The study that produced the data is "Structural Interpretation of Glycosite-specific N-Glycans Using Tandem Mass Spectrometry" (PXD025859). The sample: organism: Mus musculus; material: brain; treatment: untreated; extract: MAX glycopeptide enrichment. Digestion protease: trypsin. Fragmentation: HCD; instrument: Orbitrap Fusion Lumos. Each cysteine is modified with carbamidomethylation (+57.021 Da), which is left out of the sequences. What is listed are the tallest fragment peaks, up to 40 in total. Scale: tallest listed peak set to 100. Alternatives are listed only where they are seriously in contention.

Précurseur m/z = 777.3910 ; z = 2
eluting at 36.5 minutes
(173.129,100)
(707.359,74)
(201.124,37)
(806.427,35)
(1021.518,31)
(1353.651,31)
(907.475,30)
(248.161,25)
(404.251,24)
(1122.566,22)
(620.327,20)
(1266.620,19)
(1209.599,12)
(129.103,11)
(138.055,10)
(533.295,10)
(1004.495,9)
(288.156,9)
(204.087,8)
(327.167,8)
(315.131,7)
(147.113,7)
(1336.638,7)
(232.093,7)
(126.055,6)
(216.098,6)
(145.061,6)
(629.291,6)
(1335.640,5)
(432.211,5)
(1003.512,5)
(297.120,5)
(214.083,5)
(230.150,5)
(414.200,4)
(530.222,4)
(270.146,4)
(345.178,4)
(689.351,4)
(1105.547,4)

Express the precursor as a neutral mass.
Neutral mass = 2 × (m/z − 1.00728) = 1552.767 Da.

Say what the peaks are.
173.13 [a2], 707.36 [y7], 201.12 [b2], 806.43 [y8], 1021.52 [y10], 1353.65 [y14], 907.48 [y9], 248.16 [y2], 404.25 [y4], 1122.57 [y11], 620.33 [y6], 1266.62 [y13], 1209.60 [y12], 129.10 [y1-H2O], 533.30 [y5], 1004.50 [y10-NH3], 288.16 [b3], 327.17 [b4-H2O], 147.11 [y1], 1336.64 [y14-H2O 13C], 232.09 [SGS internal], 216.10 [TN internal], 145.06 [SG internal], 629.29 [b7-H2O], 1335.64 [y14-H2O], 432.21 [b5], 1003.51 [y10-H2O], 214.08 [SGS-H2O internal], 230.15 [y2-H2O], 414.20 [b5-H2O], 270.15 [b3-H2O], 345.18 [b4], 689.35 [y7-H2O], 1105.55 [y11-NH3]

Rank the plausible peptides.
{"SLSGSTNTVSSEGVTK": "very high, 99%"}

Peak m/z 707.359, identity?
m/z 707.359 represents y7, namely the last 7 residues (SSEGVTK), charge 1+.

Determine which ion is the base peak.
For m/z 173.129, the assignment is a2: the first 2 residues (SL), charge 1+, minus CO.